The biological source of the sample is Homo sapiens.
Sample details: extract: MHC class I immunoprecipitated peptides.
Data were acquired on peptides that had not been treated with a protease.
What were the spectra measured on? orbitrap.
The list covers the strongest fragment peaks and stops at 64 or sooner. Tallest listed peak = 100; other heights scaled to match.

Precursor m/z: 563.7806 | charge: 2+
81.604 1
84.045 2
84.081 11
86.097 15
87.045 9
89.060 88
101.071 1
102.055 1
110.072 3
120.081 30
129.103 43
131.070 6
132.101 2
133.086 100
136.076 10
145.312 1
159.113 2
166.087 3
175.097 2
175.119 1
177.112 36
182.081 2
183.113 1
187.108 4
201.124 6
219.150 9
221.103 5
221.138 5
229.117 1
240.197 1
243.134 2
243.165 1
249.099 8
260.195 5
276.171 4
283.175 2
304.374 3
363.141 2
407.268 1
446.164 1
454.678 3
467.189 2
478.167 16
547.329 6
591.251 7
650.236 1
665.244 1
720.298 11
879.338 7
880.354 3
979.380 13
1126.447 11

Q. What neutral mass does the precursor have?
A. The m/z less the proton mass (1.00728), all multiplied by 2, is 1125.547 Da.

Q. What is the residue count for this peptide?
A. It contains 9 residues.

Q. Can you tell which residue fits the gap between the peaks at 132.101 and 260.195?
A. A residue mass of 128.095, that of lysine (K), matches the observed gap of 128.094.

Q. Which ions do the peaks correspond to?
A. y1 = 132.101; y2 = 260.195; y3 = 407.268; b2 = 249.099; b3 = 363.141; b4 = 478.167; b5 = 591.251; b6 = 720.298; a1 = 84.045; a2 = 221.103; imm K-NH3 = 84.081; imm L/I = 86.097; imm Q = 101.071; imm E = 102.055; imm H = 110.072; imm F = 120.081

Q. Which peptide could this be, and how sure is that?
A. [Gln->pyro-Glu]-QHNDLEFKL
Estimated probability: 99%

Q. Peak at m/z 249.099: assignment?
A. What appears at m/z 249.099 is b2, namely the first 2 residues (QH), charge 1+.

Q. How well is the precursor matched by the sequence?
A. m/z calculated: 563.7800. Resulting error: +1.0 ppm.

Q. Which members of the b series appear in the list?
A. b2, b3, b4, b5 and b6.

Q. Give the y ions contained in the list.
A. y1, y2 and y3.